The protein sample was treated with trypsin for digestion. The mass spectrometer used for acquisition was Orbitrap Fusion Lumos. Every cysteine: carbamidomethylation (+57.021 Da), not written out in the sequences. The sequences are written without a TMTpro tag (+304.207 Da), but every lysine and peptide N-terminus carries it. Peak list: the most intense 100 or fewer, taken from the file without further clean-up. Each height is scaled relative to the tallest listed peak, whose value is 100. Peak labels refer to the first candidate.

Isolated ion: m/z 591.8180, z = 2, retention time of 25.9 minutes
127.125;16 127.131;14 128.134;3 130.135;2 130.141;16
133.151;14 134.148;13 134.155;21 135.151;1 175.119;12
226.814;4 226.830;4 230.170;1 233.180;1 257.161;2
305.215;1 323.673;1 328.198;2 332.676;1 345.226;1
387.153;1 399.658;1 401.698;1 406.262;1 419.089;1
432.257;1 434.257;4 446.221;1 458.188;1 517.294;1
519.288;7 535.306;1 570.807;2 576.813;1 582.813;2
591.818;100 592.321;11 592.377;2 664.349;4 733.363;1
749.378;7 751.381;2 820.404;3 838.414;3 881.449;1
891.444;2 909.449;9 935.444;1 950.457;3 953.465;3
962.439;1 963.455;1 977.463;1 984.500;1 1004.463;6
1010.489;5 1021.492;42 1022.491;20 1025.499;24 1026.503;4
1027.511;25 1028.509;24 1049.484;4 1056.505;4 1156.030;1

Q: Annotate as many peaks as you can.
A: 591.818 [prec++]; 134.155 [reporter]; 130.141 [reporter]; 127.125 [reporter]; 133.151 [reporter]; 127.131 [reporter]; 134.148 [reporter]; 175.119 [y1+]; 592.321 [prec++ iso1]; 909.449 [b6+]; 749.378 [y7+]; 519.288 [y5+]; 664.349 [b3+]; 434.257 [b1+]; 838.414 [b5+]; 820.404 [b5-H2O+]; 128.134 [reporter]; 582.813 [prec-H2O++]; 751.381 [b4+]; 257.161 [y2-NH3+]; 891.444 [b6-H2O+]; 130.135 [reporter]; 328.198 [y3-NH3+]; 535.306 [b2+]; 345.226 [y3+]; 135.151 [reporter]; 432.257 [y4+]; 733.363 [b4-H2O+]; 881.449 [a6+]; 305.215 [intact tag]; 406.262 [a1+]; 517.294 [b2-H2O+]

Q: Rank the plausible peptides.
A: ETESSAVR
Certainty: high, 99%

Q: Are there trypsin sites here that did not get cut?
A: No missed cleavages.

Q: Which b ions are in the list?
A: b1, b2, b3, b4, b5 and b6.

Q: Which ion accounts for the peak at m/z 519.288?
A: m/z 519.288 is labelled y5+, which refers to the last 5 residues (SSAVR), charge 1+.

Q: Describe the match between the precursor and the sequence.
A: Referenced to the computed m/z of 591.8179, the error is +0.1 ppm.